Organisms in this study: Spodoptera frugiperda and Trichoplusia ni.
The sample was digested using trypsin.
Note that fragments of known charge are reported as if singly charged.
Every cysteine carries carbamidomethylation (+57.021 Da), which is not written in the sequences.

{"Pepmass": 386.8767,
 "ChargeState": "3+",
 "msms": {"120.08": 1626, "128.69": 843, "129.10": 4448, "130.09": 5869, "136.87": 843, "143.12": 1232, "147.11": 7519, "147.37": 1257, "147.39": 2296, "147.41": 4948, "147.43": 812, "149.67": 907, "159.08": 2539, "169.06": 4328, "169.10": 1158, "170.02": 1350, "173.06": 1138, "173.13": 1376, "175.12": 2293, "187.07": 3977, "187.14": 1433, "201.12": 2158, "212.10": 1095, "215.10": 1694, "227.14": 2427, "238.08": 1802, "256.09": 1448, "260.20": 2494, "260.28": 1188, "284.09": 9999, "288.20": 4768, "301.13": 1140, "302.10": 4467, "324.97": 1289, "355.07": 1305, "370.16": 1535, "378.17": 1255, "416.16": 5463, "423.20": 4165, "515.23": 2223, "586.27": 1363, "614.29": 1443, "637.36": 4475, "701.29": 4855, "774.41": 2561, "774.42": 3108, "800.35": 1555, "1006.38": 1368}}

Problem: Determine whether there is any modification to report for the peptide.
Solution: No, nothing to report.

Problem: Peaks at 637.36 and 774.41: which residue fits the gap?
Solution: Observed difference: 137.05. Matching residue: histidine (H). Residue mass: 137.06.

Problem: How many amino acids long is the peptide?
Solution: The peptide is 10 residues long.

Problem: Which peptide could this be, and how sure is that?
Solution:
- VDAVHYDVLK | 0.99

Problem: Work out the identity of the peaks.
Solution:
129.10 → y_1-H2O
130.09 → y_1-NH3
147.11 → y_1
215.10 → b_2
260.20 → y_2
378.17 → internal YDV
416.16 → internal HYD
423.20 → internal DAVH
515.23 → internal VHYD
637.36 → y_5
774.41 → y_6
800.35 → b_7

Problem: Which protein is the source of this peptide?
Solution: Condensin complex subunit 2 (LOC113498139, A0A7E5VZX5, Trichoplusia ni), residues 145 to 154.

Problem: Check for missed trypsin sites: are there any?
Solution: The peptide contains none.

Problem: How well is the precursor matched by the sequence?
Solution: By calculation the m/z is 386.8766, which means an error of +0.2 ppm.

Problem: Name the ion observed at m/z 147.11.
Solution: The signal at m/z 147.11 is annotated y_1: the last residue (K), charge 1+.